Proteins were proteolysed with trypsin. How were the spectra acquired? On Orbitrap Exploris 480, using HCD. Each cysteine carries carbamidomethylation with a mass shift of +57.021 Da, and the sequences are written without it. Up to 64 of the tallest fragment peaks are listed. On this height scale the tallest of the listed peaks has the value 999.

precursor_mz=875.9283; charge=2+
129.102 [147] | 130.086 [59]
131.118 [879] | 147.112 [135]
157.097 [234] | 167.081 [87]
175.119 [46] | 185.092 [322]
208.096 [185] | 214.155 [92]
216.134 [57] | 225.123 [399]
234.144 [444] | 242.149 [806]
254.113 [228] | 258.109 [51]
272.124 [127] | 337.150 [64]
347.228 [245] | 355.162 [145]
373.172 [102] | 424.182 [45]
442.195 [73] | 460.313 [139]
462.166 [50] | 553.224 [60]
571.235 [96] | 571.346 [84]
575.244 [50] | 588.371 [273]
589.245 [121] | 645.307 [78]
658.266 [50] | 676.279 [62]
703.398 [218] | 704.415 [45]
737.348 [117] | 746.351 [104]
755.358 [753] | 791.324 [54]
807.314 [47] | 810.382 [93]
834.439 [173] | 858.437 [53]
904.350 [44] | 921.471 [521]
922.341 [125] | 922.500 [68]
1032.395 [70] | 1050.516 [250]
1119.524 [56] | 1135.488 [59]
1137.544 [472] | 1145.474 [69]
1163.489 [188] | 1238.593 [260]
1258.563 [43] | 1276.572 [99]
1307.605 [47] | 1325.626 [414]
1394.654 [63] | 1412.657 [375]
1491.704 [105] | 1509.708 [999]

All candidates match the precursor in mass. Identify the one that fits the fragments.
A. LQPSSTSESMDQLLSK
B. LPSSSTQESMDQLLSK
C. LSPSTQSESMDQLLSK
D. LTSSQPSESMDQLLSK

A
Matched b and y ions: 17 for A, 10 for B, 11 for C and 11 for D.

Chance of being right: 99%
Peak assignments: 129.102 (y1-H2O+), 130.086 (y1-NH3+), 147.112 (y1+), 157.097 (internal PS-CO), 167.081 (internal PS-H2O), 185.092 (internal PS), 214.155 (a2+), 216.134 (y2-H2O+), 225.123 (b2-NH3+), 234.144 (y2+), 242.149 (b2+), 254.113 (internal PSS-H2O), 272.124 (internal PSS), 347.228 (y3+), 373.172 (internal PSST), 460.313 (y4+), 462.166 (internal SMDQ), 571.346 (y5-NH3+), 588.371 (y5+), 589.245 (internal PSSTSE), 703.398 (y6+), 746.351 (y14-H2O++), 755.358 (y14++), 810.382 (y15-H2O++), 834.439 (y7+), 921.471 (y8+), 1050.516 (y9+), 1119.524 (y10-H2O+), 1135.488 (a11+), 1137.544 (y10+), 1145.474 (b11-H2O+), 1163.489 (b11+), 1238.593 (y11+), 1307.605 (y12-H2O+), 1325.626 (y12+), 1394.654 (y13-H2O+), 1412.657 (y13+), 1491.704 (y14-H2O+), 1509.708 (y14+)